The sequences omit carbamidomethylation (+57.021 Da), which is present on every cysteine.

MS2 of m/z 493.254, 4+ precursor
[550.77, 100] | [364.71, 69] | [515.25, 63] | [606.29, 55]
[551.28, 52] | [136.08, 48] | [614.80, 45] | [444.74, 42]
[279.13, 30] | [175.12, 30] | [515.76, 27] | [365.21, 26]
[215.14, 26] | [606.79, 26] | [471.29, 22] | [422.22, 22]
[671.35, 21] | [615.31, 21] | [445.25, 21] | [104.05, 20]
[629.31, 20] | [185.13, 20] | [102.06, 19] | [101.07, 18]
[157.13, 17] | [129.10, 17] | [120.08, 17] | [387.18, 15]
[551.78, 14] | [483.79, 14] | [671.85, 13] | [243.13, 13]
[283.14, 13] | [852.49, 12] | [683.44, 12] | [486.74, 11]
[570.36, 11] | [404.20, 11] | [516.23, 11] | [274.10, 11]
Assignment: (+42.01)-MEY(+79.97)PVKKEELTLLVR
ID confidence: possible, 55%
Alternatives: MEY(+79.97)PVK(+42.01)KEELTLLVR (unlikely, 30%); MEY(+79.97)PVKK(+42.01)EELTLLVR (unlikely, 5%)
Positional isomers that this scan does not fully resolve.
Identified fragments, taking the likeliest candidate: 175.12 (y1) | 274.10 (y2) | 387.18 (y3) | 422.22 (y7^2) | 486.74 (y8^2) | 550.77 (y9^2) | 614.80 (y10^2) | 157.13 (y1-H2O) | 104.05 (imm M)

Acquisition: Sample source (organism): Oryza sativa. The study asks how the rice NAC transcription factor ONAC023 is moved into the nucleus under drought and heat stress. Anti-FLAG immunoprecipitation followed by mass spectrometry was done on seedlings of a line overexpressing FLAG-tagged ONAC023 and on wild-type seedlings, after drought or heat stress, in two repeats, to find interacting proteins. The sample: strain: Zhonghua 11 (japonica); material: seedlings; extract: anti-FLAG immunoprecipitation, in-gel trypsin digest. Run on LTQ Orbitrap Velos. Low-resolution MS/MS; allow 0.5 m/z on fragment masses.